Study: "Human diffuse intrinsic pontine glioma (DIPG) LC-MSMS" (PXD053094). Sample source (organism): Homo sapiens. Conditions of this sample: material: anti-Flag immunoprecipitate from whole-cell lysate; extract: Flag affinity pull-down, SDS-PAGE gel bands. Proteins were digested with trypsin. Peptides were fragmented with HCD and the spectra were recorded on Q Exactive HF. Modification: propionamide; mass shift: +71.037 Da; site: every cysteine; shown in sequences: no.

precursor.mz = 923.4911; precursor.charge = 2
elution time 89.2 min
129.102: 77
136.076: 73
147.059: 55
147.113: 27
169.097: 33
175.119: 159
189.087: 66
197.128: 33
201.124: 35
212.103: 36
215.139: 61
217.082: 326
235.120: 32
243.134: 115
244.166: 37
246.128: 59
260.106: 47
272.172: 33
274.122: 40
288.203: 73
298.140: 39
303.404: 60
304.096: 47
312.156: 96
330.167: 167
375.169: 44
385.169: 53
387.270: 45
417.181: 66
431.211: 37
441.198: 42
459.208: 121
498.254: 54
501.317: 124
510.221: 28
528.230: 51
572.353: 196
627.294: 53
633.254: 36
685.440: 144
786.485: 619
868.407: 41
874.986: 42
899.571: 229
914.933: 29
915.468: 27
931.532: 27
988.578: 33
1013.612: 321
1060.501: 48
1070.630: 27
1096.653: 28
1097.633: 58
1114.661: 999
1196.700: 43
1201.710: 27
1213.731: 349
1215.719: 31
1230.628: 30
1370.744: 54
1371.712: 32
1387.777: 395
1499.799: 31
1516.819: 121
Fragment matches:
mz,ion
175.119,y1+
288.203,y2+
387.270,y3+
501.317,y4+
572.353,y5+
685.440,y6+
786.485,y7+
899.571,y8+
1013.612,y9+
1114.661,y10+
1213.731,y11+
1387.777,y12+
1516.819,y13+
217.082,b2+
330.167,b3+
459.208,b4+
633.254,b5+
1060.501,b9+
1096.653,y10-H2O+
1097.633,y10-NH3+
1196.700,y11-NH3+
1370.744,y12-NH3+
1499.799,y13-NH3+
312.156,b3-H2O+
441.198,b4-H2O+
189.087,a2+
431.211,a4+
197.128,int(IT-H2O)
201.124,int(VT)
215.139,int(IT)
243.134,int(EL)
246.128,int(CV-CO)
274.122,int(CV)
304.096,int(EC)
375.169,int(CVT)
417.181,int(LEC)
Interpretation: SELECVTNITLANVIR
Posterior probability: 0.99
Runners-up: none found
Modified residues: only the fixed ones; Molecular formula: C78H136N22O27S; Bonds covered: 14 of 15; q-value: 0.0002; Species: Homo sapiens; Order not fixed by the main ion series: S1-E2